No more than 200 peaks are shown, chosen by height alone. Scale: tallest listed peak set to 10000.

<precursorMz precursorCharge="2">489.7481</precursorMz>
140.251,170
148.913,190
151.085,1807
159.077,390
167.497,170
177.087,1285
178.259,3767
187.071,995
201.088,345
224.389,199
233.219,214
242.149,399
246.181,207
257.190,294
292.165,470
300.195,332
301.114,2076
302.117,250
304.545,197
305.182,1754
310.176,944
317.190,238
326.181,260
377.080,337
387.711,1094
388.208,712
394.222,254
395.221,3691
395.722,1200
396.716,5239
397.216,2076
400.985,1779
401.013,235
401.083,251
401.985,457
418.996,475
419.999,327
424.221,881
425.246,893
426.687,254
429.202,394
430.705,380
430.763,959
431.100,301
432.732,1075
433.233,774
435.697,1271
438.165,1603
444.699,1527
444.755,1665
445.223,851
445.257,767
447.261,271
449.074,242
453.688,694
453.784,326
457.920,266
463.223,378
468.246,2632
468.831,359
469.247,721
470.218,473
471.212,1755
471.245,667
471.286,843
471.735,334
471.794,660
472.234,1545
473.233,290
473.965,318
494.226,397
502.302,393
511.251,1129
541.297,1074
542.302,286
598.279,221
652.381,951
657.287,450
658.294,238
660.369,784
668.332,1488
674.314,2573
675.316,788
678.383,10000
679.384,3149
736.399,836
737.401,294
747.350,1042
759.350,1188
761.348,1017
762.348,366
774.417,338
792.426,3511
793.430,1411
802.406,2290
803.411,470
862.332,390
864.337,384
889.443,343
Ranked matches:
* GENPIYKSA, confident, 99%
Mods: none
Theoretical neutral mass: 977.4818 Da
Backbone bonds with an ion: 6 of 8
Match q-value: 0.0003
Neutral mass: 977.482 Da
Ion assignments: 159.077 = a2; 177.087 = y2; 187.071 = b2; 292.165 = internal YK; 301.114 = b3; 302.117 = b3 isotope; 305.182 = y3; 387.711 = y7-H2O++; 396.716 = y7++; 397.216 = y7++ isotope; 445.223 = b8++; 468.246 = y4; 469.247 = y4 isotope; 494.226 = b5-NH3; 502.302 = internal PIYK; 511.251 = b5; 657.287 = b6-NH3; 658.294 = b6-NH3 isotope; 660.369 = y6-H2O; 674.314 = b6; 675.316 = b6 isotope; 678.383 = y6; 679.384 = y6 isotope; 774.417 = y7-H2O; 792.426 = y7; 793.430 = y7 isotope; 802.406 = b7; 803.411 = b7 isotope; 889.443 = b8

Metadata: Organism: Homo sapiens. Sample preparation did not include digestion with a protease. Which instrument and fragmentation? Orbitrap Fusion Lumos and CID.